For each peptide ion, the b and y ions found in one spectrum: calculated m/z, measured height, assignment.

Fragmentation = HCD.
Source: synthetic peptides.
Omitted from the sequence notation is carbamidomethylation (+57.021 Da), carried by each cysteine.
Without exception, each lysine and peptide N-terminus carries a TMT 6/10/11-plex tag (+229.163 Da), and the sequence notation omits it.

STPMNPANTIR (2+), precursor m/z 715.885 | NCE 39
BEGIN PEAKS
175.119 <98> "y1"
288.203 <18> "y2"
317.202 <78> "b1"
389.251 <10> "y3"
418.250 <81> "b2"
503.294 <8> "y4"
557.787 <2> "y10²⁺"
574.331 <5> "y5"
646.343 <37> "b4"
671.383 <46> "y6"
760.386 <100> "b5"
785.426 <17> "y7"
857.439 <4> "b6"
916.467 <10> "y8"
928.476 <15> "b7"
1013.520 <72> "y9"
1042.519 <8> "b8"
1114.567 <17> "y10"
1143.567 <5> "b9"
END PEAKS

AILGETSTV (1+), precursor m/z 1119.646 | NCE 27
BEGIN PEAKS
301.207 <34> "b1"
407.214 <2> "y4"
414.291 <85> "b2"
527.375 <100> "b3"
584.397 <33> "b4"
593.278 <2> "y6"
706.362 <10> "y7"
713.440 <98> "b5"
814.487 <67> "b6"
819.446 <8> "y8"
901.519 <51> "b7"
1002.567 <47> "b8"
END PEAKS

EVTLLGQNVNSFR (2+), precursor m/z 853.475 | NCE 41
BEGIN PEAKS
175.119 <44> "y1"
322.187 <12> "y2"
359.213 <100> "b1"
409.219 <10> "y3"
458.281 <45> "b2"
523.262 <10> "y4"
559.329 <65> "b3"
622.331 <8> "y5"
672.413 <64> "b4"
736.374 <7> "y6"
785.497 <32> "b5"
842.518 <19> "b6"
864.432 <4> "y7"
921.454 <24> "y8"
970.577 <11> "b7"
1034.538 <18> "y9"
1084.620 <8> "b8"
1147.622 <12> "y10"
1183.688 <1> "b9"
1248.670 <17> "y11"
1347.738 <15> "y12"
END PEAKS

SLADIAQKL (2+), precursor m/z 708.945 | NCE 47
BEGIN PEAKS
317.202 <73> "b1"
430.286 <30> "b2"
489.360 <16> "y2"
501.323 <16> "b3"
616.350 <100> "b4"
688.456 <12> "y4"
729.434 <15> "b5"
800.472 <10> "b6"
916.567 <2> "y6"
928.530 <4> "b7"
987.604 <2> "y7"
END PEAKS

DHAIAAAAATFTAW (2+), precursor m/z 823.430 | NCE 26
BEGIN PEAKS
205.097 <20> "y1"
276.134 <16> "y2"
377.182 <8> "y3"
440.248 <48> "b7²⁺"
475.766 <100> "b8²⁺"
482.256 <2> "b2"
511.285 <94> "b9²⁺"
524.250 <6> "y4"
553.293 <72> "b3"
561.809 <84> "b10²⁺"
625.298 <4> "y5"
635.343 <8> "b11²⁺"
666.377 <12> "b4"
685.867 <42> "b12²⁺"
721.385 <10> "b13²⁺"
737.414 <12> "b5"
808.451 <16> "b6"
879.489 <20> "b7"
950.526 <22> "b8"
1021.563 <22> "b9"
1122.610 <8> "b10"
1269.679 <2> "b11"
END PEAKS

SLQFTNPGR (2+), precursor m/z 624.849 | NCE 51
BEGIN PEAKS
175.119 <75> "y1"
232.140 <6> "y2"
317.202 <100> "b1"
329.193 <45> "y3"
430.286 <73> "b2"
443.236 <8> "y4"
544.284 <5> "y5"
558.345 <84> "b3"
691.352 <3> "y6"
705.413 <12> "b4"
806.461 <2> "b5"
819.411 <1> "y7"
920.504 <1> "b6"
END PEAKS

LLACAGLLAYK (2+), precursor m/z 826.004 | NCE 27
BEGIN PEAKS
343.254 <100> "b1"
376.276 <66> "y1"
456.338 <87> "b2"
527.375 <65> "b3"
539.339 <63> "y2"
610.376 <46> "y3"
654.881 <2> "y10²⁺"
687.406 <29> "b4"
723.460 <37> "y4"
758.443 <30> "b5"
815.465 <13> "b6"
836.544 <7> "y5"
893.566 <25> "y6"
928.549 <19> "b7"
964.603 <12> "y7"
1041.633 <18> "b8"
1112.670 <14> "b9"
1124.634 <15> "y8"
1195.671 <17> "y9"
1308.755 <13> "y10"
END PEAKS

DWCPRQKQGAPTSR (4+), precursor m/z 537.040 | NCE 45
BEGIN PEAKS
175.119 <99> "y1"
230.629 <8> "y4²⁺"
262.151 <13> "y2"
266.148 <3> "y5²⁺"
345.197 <100> "b1"
363.199 <12> "y3"
460.251 <49> "y4"
472.734 <8> "b5²⁺"
477.264 <4> "b7³⁺"
485.618 <10> "y11³⁺"
519.950 <4> "b8³⁺"
531.289 <43> "y5"
538.957 <23> "b9³⁺"
562.636 <14> "b10³⁺"
588.310 <28> "y6"
594.987 <5> "b11³⁺"
600.988 <28> "y13³⁺"
657.681 <11> "b13³⁺"
691.307 <40> "b3"
716.369 <16> "y7"
727.923 <4> "y11²⁺"
807.932 <4> "b9²⁺"
1072.520 <5> "b6"
END PEAKS

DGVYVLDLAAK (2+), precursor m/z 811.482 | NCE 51
BEGIN PEAKS
345.197 <67> "b1"
376.276 <18> "y1"
402.219 <100> "b2"
447.313 <10> "y2"
501.287 <82> "b3"
518.350 <6> "y3"
631.434 <5> "y4"
664.350 <46> "b4"
763.419 <11> "b5"
876.503 <3> "b6"
991.530 <8> "b7"
END PEAKS